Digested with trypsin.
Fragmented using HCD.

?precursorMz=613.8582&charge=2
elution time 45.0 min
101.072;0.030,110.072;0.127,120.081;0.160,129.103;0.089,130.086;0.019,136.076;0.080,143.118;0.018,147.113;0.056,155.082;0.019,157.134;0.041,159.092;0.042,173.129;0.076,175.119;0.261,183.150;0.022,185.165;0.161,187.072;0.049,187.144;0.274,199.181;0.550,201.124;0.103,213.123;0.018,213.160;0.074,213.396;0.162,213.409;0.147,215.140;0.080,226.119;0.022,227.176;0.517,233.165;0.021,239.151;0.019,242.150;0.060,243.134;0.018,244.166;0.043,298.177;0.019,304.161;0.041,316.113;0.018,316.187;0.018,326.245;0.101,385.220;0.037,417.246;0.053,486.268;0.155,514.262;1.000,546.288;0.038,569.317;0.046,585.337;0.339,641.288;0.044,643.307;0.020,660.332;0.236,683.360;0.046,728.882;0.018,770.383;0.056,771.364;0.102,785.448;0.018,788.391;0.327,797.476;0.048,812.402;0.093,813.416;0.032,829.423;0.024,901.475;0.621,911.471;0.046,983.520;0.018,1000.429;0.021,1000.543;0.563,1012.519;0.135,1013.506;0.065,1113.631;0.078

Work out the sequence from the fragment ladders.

Precursor record: m/z 613.8582 | charge 2+ | neutral mass 1225.702 Da.

y ladder, read from the C-terminal end, beginning with water plus a proton (19.018):
y1 175.119: +156.101 = R
y2 304.161: +129.042 = E
y3 417.246: +113.085 = L/I
y4 546.288: +129.042 = E
y5 660.332: +114.044 = N
y6 788.391: +128.059 = Q
y7 901.475: +113.084 = L/I
y8 1000.543: +99.068 = V
y9 1113.631: +113.088 = L/I
End of the y ladder to MH+: 113.08 = L/I

b series read N-terminus first; origin at a proton (1.007):
b2 227.176: +226.169 = maybe L/I + L/I
b3 326.245: +99.069 = V

Matched peptide: ILVLQNELER. Calculated mass: 1225.703 Da. The mass differences alone cannot distinguish L from I.

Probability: 99%
Fragment ions:
ion	m/z
y1+	175.119
y2+	304.161
y3+	417.246
y4+	546.288
y5+	660.332
y6+	788.391
y7+	901.475
y8+	1000.543
y9+	1113.631
b2+	227.176
b3+	326.245
y5-NH3+	643.307
y6-H2O+	770.383
y6-NH3+	771.364
y8-NH3+	983.520
a2+	199.181
LV-CO internal	185.165
LV internal	213.160
EL-CO internal	215.140
LQ internal	242.150
EL internal	243.134
imm Q	101.072